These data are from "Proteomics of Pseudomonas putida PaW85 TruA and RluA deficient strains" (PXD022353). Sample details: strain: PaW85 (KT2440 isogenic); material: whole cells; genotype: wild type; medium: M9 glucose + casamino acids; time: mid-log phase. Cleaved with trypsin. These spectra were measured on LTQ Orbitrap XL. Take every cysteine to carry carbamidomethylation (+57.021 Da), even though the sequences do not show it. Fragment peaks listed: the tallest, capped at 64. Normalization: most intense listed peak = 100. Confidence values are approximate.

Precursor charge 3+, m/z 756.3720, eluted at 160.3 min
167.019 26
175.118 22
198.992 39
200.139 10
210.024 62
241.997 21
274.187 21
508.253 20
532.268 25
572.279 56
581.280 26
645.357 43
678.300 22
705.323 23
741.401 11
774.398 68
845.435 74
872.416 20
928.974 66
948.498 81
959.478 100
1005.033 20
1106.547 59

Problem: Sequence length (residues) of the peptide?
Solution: The peptide is 19 residues long.

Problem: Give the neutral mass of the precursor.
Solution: Neutral mass = 3 × (m/z − 1.00728) = 2266.094 Da.

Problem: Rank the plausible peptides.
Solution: {"ESLTHHISQQFNAELEEVR": "99%"}

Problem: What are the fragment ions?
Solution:
y1 175.118
y2 274.187
y4 532.268
y5 645.357
y6 774.398
y7 845.435
y8 959.478
y9 1106.547
b6 705.323
b10(2+) 581.280
b9-H2O(2+) 508.253
b10-H2O(2+) 572.279